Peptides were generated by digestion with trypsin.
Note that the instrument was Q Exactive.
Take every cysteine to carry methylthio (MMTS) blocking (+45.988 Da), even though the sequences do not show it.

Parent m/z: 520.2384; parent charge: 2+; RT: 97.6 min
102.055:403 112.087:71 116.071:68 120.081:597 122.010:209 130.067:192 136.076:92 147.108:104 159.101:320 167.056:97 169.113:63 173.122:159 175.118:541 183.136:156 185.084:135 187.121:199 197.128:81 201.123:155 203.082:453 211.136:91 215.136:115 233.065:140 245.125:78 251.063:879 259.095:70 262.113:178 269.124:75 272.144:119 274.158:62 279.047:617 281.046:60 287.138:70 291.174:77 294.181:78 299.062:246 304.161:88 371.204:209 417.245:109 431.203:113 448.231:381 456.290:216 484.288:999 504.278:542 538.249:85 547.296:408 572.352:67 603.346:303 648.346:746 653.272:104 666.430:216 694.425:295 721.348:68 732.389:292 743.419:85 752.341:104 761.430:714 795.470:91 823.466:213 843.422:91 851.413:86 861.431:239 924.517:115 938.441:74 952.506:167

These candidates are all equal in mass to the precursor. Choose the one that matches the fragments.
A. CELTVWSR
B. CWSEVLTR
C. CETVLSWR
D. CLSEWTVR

A

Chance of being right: 99%
Explained peaks:
- imm(E), 102.055
- imm(R-NH3), 112.087
- a1, 122.010
- y1, 175.118
- y2-NH3, 245.125
- b2, 279.047
- y3-NH3, 431.203
- y3, 448.231
- y4, 547.296
- y5, 648.346
- y6-H2O, 743.419
- y6, 761.430
Another precursor seems to contribute: RDVLPLEEVSIER (3+), giving y2 304.161, b3 371.204, y3 417.245, b4 484.288, y4 504.278, y5 603.346, b6 694.425, y6 732.389, b7 823.466, y7 861.431, b8 952.506